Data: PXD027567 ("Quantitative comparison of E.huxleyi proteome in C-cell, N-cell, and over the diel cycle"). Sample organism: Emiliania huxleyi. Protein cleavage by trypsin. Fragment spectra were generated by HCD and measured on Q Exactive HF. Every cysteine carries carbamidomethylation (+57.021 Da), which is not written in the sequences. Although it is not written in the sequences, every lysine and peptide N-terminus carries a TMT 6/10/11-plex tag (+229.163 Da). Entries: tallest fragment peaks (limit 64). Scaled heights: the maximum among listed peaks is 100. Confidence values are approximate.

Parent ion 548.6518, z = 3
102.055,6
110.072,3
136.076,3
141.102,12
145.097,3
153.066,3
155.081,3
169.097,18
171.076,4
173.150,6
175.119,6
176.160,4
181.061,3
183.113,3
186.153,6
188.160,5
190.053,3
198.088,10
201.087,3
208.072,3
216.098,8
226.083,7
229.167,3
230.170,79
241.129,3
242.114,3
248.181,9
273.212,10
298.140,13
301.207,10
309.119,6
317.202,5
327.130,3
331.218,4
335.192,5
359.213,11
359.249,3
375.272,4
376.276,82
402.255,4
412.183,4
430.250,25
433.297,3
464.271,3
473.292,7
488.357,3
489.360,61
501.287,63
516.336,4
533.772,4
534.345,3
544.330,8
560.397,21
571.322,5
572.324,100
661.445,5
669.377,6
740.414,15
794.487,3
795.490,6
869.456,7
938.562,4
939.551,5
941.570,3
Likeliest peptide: EAAAPAENTALK
Confidence: very strong, 99%
PTMs: only the fixed ones; Calculated mass: 1642.9296 Da; Precursor error: +2.4 ppm; Share of listed intensity explained: 77%; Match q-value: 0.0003; Precursor neutral mass: 1642.934 Da; Order not fixed by the main ion series: none
Marked peaks:
- 572.324: b4
- 376.276: y1
- 230.170: whole tag
- 501.287: b3
- 489.360: y2
- 430.250: b2
- 560.397: y3
- 169.097: int. AP
- 740.414: b6
- 298.140: int. PAE
- 141.102: int. AP-CO
- 359.213: b1
- 198.088: int. NT-H2O
- 544.330: a4
- 216.098: int. NT
- 473.292: a3
- 869.456: b7
- 669.377: b5
- 102.055: immonium E
- 661.445: y4
- 402.255: a2
- 412.183: int. PAEN
- 331.218: a1
- 201.087: int. AE
- 359.249: y1-NH3